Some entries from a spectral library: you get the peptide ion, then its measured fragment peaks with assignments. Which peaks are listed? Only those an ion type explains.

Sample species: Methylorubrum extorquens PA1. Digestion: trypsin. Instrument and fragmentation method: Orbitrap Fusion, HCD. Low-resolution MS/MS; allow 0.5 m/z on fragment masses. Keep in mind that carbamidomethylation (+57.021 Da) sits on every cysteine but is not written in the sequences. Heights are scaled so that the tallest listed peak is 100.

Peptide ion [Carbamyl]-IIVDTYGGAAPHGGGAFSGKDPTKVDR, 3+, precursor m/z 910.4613
129.17 38 a1
157.20 33 b1 or y1-18
270.19 87 b2
369.12 44 b3
618.29 17 y5
715.50 49 y6
813.49 21 y7-17
863.80 59 y17^2
899.27 22 y18^2
963.00 33 y20^2
991.77 86 y21^2
1073.45 39 y22^2
1102.76 18 y10
1123.98 22 y23^2
1181.29 100 y24^2
1249.82 10 y11
Probability correct: 85%